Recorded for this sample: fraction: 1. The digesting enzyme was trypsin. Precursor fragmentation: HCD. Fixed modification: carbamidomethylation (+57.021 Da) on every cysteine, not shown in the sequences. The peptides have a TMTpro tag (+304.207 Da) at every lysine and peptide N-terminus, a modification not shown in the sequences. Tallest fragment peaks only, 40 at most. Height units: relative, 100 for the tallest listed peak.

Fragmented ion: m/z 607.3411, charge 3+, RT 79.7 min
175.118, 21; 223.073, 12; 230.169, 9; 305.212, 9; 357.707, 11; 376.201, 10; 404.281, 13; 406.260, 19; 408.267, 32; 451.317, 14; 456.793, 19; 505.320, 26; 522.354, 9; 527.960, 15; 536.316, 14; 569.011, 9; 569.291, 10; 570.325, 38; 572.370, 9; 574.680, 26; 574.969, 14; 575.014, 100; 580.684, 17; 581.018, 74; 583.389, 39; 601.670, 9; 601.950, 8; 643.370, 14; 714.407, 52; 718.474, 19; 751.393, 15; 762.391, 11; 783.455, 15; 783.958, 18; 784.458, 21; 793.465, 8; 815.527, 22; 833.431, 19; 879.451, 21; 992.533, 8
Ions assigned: nothing assigned
Best hit: none found